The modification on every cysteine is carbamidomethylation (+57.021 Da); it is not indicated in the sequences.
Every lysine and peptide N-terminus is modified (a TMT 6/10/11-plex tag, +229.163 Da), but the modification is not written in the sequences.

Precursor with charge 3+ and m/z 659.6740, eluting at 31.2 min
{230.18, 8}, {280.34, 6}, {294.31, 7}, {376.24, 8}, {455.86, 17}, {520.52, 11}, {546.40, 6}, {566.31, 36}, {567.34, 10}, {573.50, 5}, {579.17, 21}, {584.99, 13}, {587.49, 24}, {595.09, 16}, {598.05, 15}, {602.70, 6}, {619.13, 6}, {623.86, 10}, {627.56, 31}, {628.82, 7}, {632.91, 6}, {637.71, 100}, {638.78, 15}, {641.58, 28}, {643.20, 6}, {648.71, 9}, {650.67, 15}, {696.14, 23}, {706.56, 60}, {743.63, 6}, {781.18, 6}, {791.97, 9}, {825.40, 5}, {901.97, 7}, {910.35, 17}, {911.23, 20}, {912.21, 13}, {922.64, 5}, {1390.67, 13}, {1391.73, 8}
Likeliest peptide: KPPEEEQDGNYGR (confidence 99%)
Precursor error: -0.2 ppm; Intensity explained: 39%; Protein match: Sciellin (Scel, Q9EQG3); Taxon: Mus musculus
Peak assignments:
| m/z | ion |
|---|---|
| 566.31 | y5 |
| 1390.67 | y12 |
| 696.14 | y12^2 |
| 587.49 | b1 |
| 294.31 | b1^2 |
| 455.86 | b4^2 |
| 520.52 | b5^2 |
| 584.99 | b6^2 |
| 648.71 | b7^2 |
| 706.56 | b8^2 |
| 791.97 | b10^2 |
| 901.97 | b12^2 |
| 567.34 | y5 M+1 |
| 1391.73 | y12 M+1 |

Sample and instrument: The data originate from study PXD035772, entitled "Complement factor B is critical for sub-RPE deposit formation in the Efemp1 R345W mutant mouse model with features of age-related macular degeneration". The sample was prepared from Mus musculus. Enzyme: trypsin. The fragmentation method was CID, and the measurements were made on Orbitrap Fusion Lumos. Fragments were measured at unit resolution, so match them within 0.5 m/z.